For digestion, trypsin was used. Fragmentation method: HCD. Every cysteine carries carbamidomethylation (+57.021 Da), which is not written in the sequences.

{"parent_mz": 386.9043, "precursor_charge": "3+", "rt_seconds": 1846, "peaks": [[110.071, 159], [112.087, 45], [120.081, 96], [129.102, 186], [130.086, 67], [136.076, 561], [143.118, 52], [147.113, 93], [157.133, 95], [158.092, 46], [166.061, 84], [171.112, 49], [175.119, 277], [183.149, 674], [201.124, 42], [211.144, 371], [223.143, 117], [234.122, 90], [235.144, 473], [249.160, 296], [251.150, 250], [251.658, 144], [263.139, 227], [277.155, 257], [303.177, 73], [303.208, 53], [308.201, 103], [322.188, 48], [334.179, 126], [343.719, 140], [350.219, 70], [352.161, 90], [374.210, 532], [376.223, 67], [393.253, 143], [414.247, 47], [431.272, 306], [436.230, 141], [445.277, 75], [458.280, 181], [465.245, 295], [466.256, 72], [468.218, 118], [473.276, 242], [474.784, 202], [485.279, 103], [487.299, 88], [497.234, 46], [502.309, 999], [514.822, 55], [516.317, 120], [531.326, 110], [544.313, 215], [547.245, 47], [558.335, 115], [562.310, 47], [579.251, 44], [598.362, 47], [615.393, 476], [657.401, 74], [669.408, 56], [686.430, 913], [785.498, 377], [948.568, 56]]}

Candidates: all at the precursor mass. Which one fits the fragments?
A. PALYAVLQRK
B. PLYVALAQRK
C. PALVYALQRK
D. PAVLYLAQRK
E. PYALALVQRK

Answer: B (PLYVALAQRK). Matched fragment ions of the b and y series: 4 for A, 18 for B, 7 for C, 10 for D and 4 for E.

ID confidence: 99%
Assignments:
| m/z | ion |
|---|---|
| 147.113 | y1 |
| 431.272 | y3 |
| 502.309 | y4 |
| 251.658 | y4++ |
| 615.393 | y5 |
| 308.201 | y5++ |
| 686.430 | y6 |
| 343.719 | y6++ |
| 785.498 | y7 |
| 393.253 | y7++ |
| 948.568 | y8 |
| 474.784 | y8++ |
| 531.326 | y9++ |
| 211.144 | b2 |
| 374.210 | b3 |
| 473.276 | b4 |
| 544.313 | b5 |
| 657.401 | b6 |
| 129.102 | y1-H2O |
| 130.086 | y1-NH3 |
| 414.247 | y3-NH3 |
| 485.279 | y4-NH3 |
| 598.362 | y5-NH3 |
| 669.408 | y6-NH3 |
| 183.149 | a2 |
| 516.317 | a5 |
| 143.118 | int VA-CO |
| 171.112 | int VA |
| 235.144 | int YV-CO |
| 249.160 | int LY-CO |
| 263.139 | int YV |
| 277.155 | int LY |
| 376.223 | int LYV |
| 112.087 | R-NH3 immonium |
| 136.076 | Y immonium |